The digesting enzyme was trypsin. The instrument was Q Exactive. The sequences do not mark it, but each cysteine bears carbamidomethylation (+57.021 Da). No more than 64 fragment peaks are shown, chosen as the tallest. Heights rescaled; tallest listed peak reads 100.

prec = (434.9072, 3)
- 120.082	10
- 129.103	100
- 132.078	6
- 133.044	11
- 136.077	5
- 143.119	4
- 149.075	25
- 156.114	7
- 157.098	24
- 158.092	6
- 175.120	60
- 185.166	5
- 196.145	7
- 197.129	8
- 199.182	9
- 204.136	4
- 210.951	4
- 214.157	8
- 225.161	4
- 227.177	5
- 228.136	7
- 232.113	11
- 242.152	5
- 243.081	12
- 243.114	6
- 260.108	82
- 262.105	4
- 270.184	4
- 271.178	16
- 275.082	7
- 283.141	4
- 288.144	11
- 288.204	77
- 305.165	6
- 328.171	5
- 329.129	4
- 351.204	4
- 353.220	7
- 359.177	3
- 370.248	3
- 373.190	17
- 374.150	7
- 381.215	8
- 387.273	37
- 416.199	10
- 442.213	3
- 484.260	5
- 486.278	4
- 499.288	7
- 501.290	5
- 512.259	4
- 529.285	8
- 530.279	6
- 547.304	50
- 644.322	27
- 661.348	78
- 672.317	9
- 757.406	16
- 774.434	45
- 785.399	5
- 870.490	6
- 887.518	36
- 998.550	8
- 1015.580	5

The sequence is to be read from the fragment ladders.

For the precursor at m/z 434.9072 in charge state 3+, the neutral mass is 1301.700 Da.

Reading from the C-terminal end, the y series starts at water plus a proton (19.018):
y1 175.120: +156.102 = R
y2 288.204: +113.084 = L/I
y3 387.273: +99.069 = V
y4 547.304: +160.031 = C(+57.02)
y5 661.348: +114.044 = N
y6 774.434: +113.086 = L/I
y7 887.518: +113.084 = L/I
y8 1015.580: +128.062 = Q
Delta (MH+ - last y): 287.13 = a gap that could be M + R, or T + W

b ions read from the N-terminal end; the starting point is a proton (1.007):
b 157.098: +156.091 = a gap that could be R, or G + V
b 416.199: +259.101 = a gap that could be C(+57.02) + V, or M + Q
b 529.285: +113.086 = L/I

b 157.098 plus y 1015.580 differs from the neutral mass plus two protons by 131.04 = M

These steps get as far as <156.091>MQLLNCVLR, leaving the gaps open. Leu and Ile weigh the same, so both are written L.

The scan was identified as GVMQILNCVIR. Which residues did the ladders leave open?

GV accounts for the 156.091 gap (calc. 156.090).
The whole peptide comes to 1301.695 Da, against 1301.700 measured.

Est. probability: 99%
Fragment annotation: 175.120: y1 | 288.204: y2 | 387.273: y3 | 547.304: y4 | 661.348: y5 | 774.434: y6 | 887.518: y7 | 1015.580: y8 | 157.098: b2 | 416.199: b4 | 529.285: b5 | 158.092: y1-17 | 271.178: y2-17 | 370.248: y3-17 | 530.279: y4-17 | 644.322: y5-17 | 757.406: y6-17 | 870.490: y7-17 | 998.550: y8-17 | 512.259: b5-17 | 129.103: a2 | 501.290: a5 | 199.182: IL-28 internal | 214.157: QI-28 internal | 227.177: IL internal | 228.136: LN internal | 232.113: MQ-28 internal | 242.152: QI internal | 260.108: MQ internal | 275.082: NC internal | 359.177: VMQ internal | 373.190: MQI internal | 374.150: NCV internal | 486.278: MQIL internal | 133.044: immonium C(cam)